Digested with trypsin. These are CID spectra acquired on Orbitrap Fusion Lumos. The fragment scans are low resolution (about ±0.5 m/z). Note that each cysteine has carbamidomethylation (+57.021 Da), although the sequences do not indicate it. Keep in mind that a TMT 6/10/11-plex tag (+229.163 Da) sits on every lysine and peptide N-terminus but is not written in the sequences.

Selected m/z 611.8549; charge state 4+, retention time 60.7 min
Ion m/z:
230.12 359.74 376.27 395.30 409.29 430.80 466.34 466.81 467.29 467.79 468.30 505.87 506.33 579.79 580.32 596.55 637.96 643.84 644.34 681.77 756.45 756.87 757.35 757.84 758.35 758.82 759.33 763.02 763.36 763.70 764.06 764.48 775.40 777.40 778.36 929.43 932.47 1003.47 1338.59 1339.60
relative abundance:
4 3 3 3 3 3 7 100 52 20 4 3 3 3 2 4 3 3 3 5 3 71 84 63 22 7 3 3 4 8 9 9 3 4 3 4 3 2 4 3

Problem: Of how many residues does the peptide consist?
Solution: It has 15 residues.

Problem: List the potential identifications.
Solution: KMVDPEKPQLGMIDR
Estimated confidence: near certain, 99%

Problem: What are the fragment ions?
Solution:
  359.74 b2^2
  409.29 b3^2
  466.81 b4^2
  579.79 b6^2
  643.84 y9^2
  757.35 y11^2
  932.47 b4

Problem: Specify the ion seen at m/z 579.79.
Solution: The peak at m/z 579.79 comes from b6^2, that is, the first 6 residues (KMVDPE), charge 2+.

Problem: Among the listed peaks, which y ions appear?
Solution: y9 and y11.